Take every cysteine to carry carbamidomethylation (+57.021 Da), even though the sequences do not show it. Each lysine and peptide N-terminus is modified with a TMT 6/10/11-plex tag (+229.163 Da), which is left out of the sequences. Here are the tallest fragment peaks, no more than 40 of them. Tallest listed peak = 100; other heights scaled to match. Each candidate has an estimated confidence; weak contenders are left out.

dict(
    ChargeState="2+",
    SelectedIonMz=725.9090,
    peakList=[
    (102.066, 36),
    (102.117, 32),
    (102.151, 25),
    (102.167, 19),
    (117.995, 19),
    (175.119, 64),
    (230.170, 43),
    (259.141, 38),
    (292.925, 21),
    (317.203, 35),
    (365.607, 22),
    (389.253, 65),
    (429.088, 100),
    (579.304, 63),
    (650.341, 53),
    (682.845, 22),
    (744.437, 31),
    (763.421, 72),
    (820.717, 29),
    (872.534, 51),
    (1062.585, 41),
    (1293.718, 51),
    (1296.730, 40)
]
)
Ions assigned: y1 +R (175.119), y3 +LT (389.253), y8 (872.534), b1 +S (317.203), b3 +FD (579.304), b4 +A (650.341), b5 +L (763.421), b8 +LAD (1062.585), y2-NH3 (259.141), whole tag (230.170)
Proposed sequence: SFDALLADLTR
ID confidence: high
Modifications: only the fixed ones | Formula: C62[13C]4H108N15[15N]O20 | Explained intensity: 54% | Bonds covered: 6 of 10 | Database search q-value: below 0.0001 | Source protein: Neuronal migration protein doublecortin (Dcx, Q9ESI7) | Position in protein: 79-89 | Residues whose order the peaks leave open: F2-D3, L6-D8, L9-T10

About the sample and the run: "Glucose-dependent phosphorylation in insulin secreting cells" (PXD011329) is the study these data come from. Sample organism: Rattus norvegicus. The sample: strain: INS-1E; material: cell lysate; medium: Krebs-Ringer bicarbonate HEPES buffer; multiplexed conditions: high glucose 16.7 mM and low glucose 2.5 mM at 5, 30 and 60 min. The protease here was trypsin. Measured on LTQ Orbitrap Elite.